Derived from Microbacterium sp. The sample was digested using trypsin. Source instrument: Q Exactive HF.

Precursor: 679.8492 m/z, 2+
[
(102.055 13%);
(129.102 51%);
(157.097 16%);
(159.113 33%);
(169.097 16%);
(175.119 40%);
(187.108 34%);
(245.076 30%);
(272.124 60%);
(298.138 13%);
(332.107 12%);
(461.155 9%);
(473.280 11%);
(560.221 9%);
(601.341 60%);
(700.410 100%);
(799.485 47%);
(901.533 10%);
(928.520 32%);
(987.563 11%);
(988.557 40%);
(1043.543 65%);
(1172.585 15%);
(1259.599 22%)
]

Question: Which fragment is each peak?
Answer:
175.119: y1
473.280: y4
601.341: y5
700.410: y6
799.485: y7
928.520: y8
1043.543: y9
1172.585: y10
187.108: b2
560.221: b5
169.097: b2-H2O
298.138: b3-H2O
159.113: a2
245.076: internal-ED
332.107: internal-SED
102.055: imm E

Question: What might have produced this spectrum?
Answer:
#1 VSEDEVVQQAVR: confident